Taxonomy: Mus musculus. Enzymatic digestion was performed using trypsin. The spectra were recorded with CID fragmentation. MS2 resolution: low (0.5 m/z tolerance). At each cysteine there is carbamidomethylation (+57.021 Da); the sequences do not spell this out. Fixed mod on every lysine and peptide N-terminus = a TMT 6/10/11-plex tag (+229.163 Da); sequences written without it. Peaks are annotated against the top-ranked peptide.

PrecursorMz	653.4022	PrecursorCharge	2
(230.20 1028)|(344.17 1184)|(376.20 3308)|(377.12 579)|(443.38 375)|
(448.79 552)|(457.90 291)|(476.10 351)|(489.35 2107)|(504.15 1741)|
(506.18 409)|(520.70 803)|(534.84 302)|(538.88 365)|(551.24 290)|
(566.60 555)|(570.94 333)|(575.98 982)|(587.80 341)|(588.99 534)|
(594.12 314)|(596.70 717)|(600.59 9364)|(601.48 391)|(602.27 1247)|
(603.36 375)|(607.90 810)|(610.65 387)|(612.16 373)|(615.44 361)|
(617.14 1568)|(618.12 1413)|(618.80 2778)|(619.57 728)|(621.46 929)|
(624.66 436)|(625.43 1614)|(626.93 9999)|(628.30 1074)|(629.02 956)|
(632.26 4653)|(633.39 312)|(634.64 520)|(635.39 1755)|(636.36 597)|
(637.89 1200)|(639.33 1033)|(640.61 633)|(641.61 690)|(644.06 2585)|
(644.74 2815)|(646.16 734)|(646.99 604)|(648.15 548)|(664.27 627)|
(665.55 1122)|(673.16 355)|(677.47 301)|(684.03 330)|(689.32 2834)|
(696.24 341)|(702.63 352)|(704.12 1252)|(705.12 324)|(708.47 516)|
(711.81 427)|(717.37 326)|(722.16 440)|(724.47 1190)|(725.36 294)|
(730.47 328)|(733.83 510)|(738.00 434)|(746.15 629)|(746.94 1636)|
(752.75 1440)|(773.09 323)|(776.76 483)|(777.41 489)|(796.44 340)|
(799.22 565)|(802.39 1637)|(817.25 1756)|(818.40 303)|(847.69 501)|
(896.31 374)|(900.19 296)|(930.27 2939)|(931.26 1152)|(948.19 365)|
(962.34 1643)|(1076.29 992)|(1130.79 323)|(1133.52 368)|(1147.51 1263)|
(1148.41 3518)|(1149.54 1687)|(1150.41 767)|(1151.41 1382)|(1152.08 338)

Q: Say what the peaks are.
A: y1 +K 376.20 | y2 +I 489.35 | y3 +L 602.27 | y4 +S 689.32 | y5 +L 802.39 | y6 +C 962.34 | b1 +N 344.17 | b2 +C 504.15 | b3 +L 617.14 | b4 +S 704.12 | b5 +L 817.25 | b6 +I 930.27 | b5-H2O 799.22 | a2 476.10 | prec-H2O++ 644.06 | y1 13C 377.12 | y3 13C 603.36 | b4 13C 705.12 | b5 13C 818.40 | b6 13C 931.26

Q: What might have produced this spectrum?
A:
1. NCLSLIK: very likely

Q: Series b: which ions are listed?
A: b1, b2, b3, b4, b5 and b6.

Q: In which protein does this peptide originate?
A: Glutamyl-tRNA(Gln) amidotransferase subunit A, mitochondrial (Qrsl1, Q9CZN8), residues 26 to 32.

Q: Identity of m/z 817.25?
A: The annotation at m/z 817.25 is b5, which stands for the first 5 residues (NCLSL), charge 1+.

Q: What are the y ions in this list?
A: y1, y2, y3, y4, y5 and y6.